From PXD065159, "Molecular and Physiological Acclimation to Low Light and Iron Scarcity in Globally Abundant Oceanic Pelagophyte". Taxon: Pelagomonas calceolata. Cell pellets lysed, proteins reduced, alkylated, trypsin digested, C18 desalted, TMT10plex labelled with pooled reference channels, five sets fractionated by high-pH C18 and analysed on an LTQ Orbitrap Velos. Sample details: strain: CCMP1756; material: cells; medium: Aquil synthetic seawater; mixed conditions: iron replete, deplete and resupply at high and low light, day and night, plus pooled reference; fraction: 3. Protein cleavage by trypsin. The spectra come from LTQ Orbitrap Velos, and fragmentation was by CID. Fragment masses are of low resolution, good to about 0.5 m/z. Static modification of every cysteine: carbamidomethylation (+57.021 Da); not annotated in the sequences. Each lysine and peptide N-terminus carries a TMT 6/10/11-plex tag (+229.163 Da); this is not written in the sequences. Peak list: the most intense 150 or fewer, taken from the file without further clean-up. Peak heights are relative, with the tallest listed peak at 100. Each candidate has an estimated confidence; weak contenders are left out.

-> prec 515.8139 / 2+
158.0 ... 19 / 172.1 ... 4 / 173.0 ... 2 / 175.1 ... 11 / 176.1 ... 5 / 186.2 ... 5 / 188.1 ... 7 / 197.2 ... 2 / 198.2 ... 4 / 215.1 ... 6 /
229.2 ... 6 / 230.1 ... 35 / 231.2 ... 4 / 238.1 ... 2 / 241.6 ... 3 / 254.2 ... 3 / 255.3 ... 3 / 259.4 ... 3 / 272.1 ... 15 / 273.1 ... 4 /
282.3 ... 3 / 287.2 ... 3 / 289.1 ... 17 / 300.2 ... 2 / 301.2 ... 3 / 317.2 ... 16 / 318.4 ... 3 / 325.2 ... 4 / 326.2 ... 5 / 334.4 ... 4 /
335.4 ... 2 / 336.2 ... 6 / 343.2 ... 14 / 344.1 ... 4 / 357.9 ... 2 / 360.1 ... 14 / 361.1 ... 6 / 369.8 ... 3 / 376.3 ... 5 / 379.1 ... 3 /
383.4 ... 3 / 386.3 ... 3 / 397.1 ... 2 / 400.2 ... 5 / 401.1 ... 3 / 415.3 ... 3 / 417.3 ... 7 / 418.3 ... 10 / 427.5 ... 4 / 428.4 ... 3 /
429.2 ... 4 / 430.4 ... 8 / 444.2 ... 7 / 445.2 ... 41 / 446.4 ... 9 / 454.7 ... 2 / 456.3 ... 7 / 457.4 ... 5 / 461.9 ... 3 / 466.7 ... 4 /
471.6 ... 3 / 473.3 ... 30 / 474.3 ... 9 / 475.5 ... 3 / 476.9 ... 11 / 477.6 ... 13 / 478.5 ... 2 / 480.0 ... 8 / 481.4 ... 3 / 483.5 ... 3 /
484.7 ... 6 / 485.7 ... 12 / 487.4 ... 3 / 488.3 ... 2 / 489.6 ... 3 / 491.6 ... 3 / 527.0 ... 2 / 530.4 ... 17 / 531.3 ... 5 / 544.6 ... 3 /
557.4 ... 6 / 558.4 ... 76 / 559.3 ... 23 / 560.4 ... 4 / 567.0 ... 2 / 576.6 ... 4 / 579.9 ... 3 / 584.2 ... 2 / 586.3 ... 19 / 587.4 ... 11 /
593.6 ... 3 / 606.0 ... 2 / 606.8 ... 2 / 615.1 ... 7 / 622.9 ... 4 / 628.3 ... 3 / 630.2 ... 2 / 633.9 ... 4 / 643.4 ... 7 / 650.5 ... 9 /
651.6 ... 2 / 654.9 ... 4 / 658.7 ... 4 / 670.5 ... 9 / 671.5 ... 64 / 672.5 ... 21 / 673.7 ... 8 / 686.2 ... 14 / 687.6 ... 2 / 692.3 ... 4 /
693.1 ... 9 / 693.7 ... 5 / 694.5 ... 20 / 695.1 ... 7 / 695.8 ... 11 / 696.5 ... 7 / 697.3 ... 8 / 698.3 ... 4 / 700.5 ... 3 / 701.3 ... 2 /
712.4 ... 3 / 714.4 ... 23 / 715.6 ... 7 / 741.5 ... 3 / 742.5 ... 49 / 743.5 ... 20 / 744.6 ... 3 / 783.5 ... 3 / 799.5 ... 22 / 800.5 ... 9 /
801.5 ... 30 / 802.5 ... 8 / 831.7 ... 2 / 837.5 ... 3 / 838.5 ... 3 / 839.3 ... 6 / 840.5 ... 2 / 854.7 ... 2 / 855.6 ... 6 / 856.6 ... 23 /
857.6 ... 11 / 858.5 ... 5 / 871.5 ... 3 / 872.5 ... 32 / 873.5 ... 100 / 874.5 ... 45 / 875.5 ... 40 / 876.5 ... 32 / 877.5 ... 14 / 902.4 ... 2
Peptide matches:
#1 SQILAGGR: 0.99
Modified residues: only the fixed ones
Elemental formula: C41[13C]4H80N13[15N]O13
Theoretical neutral mass: 1029.6134 Da
Mass error: -0.1 ppm
Intensity explained: 38%
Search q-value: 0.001
Taxon: Pelagomonas calceolata
Observed mass: 1029.613 Da
Stretches of unproven order: none
Assigned peaks:
y1+	175.1
y3+	289.1
b1+	317.2
y4-NH3+	343.2
y4+	360.1
a2+	417.3
b2+	445.2
b2+ M+1	446.4
y5+	473.3
y5+ M+1	474.3
a3+	530.4
b3+	558.4
b3+ M+1	559.3
y6+	586.3
b4+	671.5
b4+ M+1	672.5
y7+	714.4
y7+ M+1	715.6
b5+	742.5
b5+ M+1	743.5
b6+	799.5
b6+ M+1	800.5
b7-H2O+	838.5
b7+	856.6
b7+ M+1	857.6